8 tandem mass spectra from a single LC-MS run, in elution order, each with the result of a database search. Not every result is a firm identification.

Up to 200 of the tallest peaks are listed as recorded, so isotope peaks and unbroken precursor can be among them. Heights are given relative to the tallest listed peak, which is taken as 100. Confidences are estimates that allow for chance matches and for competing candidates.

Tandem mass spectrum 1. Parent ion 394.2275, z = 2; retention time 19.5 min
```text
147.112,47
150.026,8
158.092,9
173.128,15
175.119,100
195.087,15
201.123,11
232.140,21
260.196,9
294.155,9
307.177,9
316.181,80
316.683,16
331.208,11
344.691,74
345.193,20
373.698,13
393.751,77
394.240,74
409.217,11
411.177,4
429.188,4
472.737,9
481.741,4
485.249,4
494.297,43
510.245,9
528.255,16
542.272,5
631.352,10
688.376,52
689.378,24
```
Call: VGHSFIK, probability 0.80
What each peak is:
  147.112 y1 +K
  260.196 y2 +I
  494.297 y4 +SF
  631.352 y5 +H
  316.181 y5^2+
  688.376 y6 +G
  344.691 y6^2+
  294.155 b3 +VGH
  528.255 b5 +SF
  307.177 y5-H2O^2+
  510.245 b5-H2O
  195.087 internal GH
  429.188 internal GHSF
  485.249 internal HSFI
  316.683 y5^2+ M+1
  345.193 y6^2+ M+1
  689.378 y6 M+1

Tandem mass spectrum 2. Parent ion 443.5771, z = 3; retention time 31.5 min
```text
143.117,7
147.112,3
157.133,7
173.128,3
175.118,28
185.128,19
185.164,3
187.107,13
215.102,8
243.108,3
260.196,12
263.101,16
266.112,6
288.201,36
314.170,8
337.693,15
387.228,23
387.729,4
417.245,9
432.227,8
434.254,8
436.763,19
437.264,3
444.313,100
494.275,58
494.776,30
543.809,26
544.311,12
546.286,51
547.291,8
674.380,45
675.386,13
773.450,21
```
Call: NQVDVVKEEIR, probability 0.99
Matched intensity: 69%
What each peak is:
  175.118 y1 +R
  288.201 y2 +I
  417.245 y3 +E
  546.286 y4 +E
  674.380 y5 +K
  337.693 y5^2+
  773.450 y6 +V
  387.228 y6^2+
  436.763 y7^2+ +V
  494.275 y8^2+ +D
  543.809 y9^2+ +V
  243.108 b2 +NQ
  187.107 internal VD-CO
  215.102 internal VD
  314.170 internal VDV
  387.729 y6^2+ M+1
  437.264 y7^2+ M+1
  494.776 y8^2+ M+1
  544.311 y9^2+ M+1
  547.291 y4 M+1
  675.386 y5 M+1

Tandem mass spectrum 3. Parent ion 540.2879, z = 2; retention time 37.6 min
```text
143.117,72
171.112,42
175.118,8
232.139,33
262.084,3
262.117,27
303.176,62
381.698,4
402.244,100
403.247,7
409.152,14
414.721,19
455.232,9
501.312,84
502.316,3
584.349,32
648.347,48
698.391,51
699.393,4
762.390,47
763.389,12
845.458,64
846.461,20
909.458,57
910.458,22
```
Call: AVFNM[+15.9949]VVAGR, probability 0.99
Matched intensity: 98%
What each peak is:
  175.118 y1 +R
  232.139 y2 +G
  303.176 y3 +A
  402.244 y4 +V
  501.312 y5 +V
  648.347 y6 +M[+15.9949]
  762.390 y7 +N
  381.698 y7^2+
  909.458 y8 +F
  455.232 y8^2+
  171.112 b2 +AV
  584.349 y6-CH4SO
  698.391 y7-CH4SO
  845.458 y8-CH4SO
  143.117 a2
  262.084 internal NM[+15.9949]
  262.117 internal FN
  409.152 internal FNM[+15.9949]
  403.247 y4 M+1
  502.316 y5 M+1
  699.393 y7-CH4SO M+1
  763.389 y7 M+1
  846.461 y8-CH4SO M+1
  910.458 y8 M+1

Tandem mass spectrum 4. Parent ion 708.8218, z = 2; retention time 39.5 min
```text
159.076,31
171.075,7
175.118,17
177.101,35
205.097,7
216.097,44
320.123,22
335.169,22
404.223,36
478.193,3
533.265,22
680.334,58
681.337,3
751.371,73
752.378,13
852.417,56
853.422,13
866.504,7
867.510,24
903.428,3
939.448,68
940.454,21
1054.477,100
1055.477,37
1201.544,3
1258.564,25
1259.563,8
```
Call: SAGFDSATFEGTAR, probability 0.98
Matched intensity: 80%
What each peak is:
  175.118 y1 +R
  404.223 y4 +GTA
  533.265 y5 +E
  680.334 y6 +F
  852.417 y8 +AT
  939.448 y9 +S
  1054.477 y10 +D
  1201.544 y11 +F
  1258.564 y12 +G
  159.076 b2 +SA
  216.097 b3 +G
  478.193 b5 +FD
  177.101 internal GF-CO
  205.097 internal GF
  320.123 internal GFD
  681.337 y6 M+1
  853.422 y8 M+1
  940.454 y9 M+1
  1055.477 y10 M+1
  1259.563 y12 M+1

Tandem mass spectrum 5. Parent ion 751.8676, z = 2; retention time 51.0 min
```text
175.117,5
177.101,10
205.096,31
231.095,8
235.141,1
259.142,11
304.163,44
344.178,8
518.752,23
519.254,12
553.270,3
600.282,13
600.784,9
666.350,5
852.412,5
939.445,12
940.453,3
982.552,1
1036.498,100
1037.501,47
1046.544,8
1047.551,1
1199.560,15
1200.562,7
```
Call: GFVYPSGEIYGGTR, probability 0.99
Matched intensity: 90%
What each peak is:
  175.117 y1 +R
  553.270 y5
  666.350 y6 +I
  852.412 y8 +GE
  939.445 y9 +S
  1036.498 y10 +P
  518.752 y10^2+
  1199.560 y11 +Y
  600.282 y11^2+
  205.096 b2 +GF
  304.163 b3 +V
  177.101 a2
  519.254 y10^2+ M+1
  600.784 y11^2+ M+1
  940.453 y9 M+1
  1037.501 y10 M+1
  1200.562 y11 M+1

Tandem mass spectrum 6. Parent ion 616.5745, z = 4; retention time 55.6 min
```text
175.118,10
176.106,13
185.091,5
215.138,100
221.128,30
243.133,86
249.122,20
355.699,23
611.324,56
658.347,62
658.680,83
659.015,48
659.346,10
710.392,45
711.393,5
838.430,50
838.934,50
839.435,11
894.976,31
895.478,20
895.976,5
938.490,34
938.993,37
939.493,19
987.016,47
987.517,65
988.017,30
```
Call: no confident match

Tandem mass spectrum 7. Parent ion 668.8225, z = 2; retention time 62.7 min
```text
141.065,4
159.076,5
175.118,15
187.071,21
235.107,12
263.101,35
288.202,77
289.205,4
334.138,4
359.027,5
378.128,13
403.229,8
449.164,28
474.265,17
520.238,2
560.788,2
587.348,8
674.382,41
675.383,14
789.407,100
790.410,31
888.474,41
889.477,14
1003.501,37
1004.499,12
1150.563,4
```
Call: ADFDVDSIADLR, probability 0.99
Matched intensity: 98%
What each peak is:
  175.118 y1 +R
  288.202 y2 +L
  403.229 y3 +D
  474.265 y4 +A
  587.348 y5 +I
  674.382 y6 +S
  789.407 y7 +D
  888.474 y8 +V
  1003.501 y9 +D
  1150.563 y10 +F
  187.071 b2 +AD
  334.138 b3 +F
  449.164 b4 +D
  159.076 a2
  235.107 internal DF-CO
  263.101 internal DF
  378.128 internal DFD
  289.205 y2 M+1
  675.383 y6 M+1
  790.410 y7 M+1
  889.477 y8 M+1
  1004.499 y9 M+1

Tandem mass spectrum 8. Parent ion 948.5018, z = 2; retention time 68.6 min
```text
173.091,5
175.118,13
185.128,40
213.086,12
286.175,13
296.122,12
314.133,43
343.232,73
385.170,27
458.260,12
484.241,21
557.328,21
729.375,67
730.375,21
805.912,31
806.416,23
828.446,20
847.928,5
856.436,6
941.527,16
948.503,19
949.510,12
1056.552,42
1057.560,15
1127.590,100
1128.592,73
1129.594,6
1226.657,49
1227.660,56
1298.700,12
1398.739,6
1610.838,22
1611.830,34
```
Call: LATPDTAVADLVGDVDPVK, probability 0.99
Matched intensity: 90%
What each peak is:
  343.232 y3 +PVK
  458.260 y4 +D
  557.328 y5 +V
  729.375 y7 +GD
  828.446 y8 +V
  941.527 y9 +L
  1056.552 y10 +D
  1127.590 y11 +A
  1226.657 y12 +V
  1398.739 y14 +TA
  805.912 y16^2+ +PD
  856.436 y17^2+ +T
  185.128 b2 +LA
  286.175 b3 +T
  847.928 y17-NH3^2+
  948.503 prec^2+
  173.091 internal AT
  213.086 internal PD
  296.122 internal TPD-H2O
  314.133 internal TPD
  385.170 internal ATPD
  484.241 internal PDTAV
  730.375 y7 M+1
  806.416 y16^2+ M+1
  1057.560 y10 M+1
  1128.592 y11 M+1
  1129.594 y11 M+2
  1227.660 y12 M+1

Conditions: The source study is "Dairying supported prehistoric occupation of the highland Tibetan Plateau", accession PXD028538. Paleoproteomic study of ancient dental calculus from 40 individuals at archaeological sites across the interior Tibetan Plateau, spanning the late Neolithic to the Imperial period, to trace the onset of dairy consumption. Individuals were grouped by whether they came from arable or non-arable (high-altitude steppe) regions. Extraction blanks and ancient sheep bone positive controls were processed with each of five extraction batches. Sample details: extract: SP3 protein extraction, tryptic peptides. Proteolysis: trypsin. What were the spectra measured on? Q Exactive.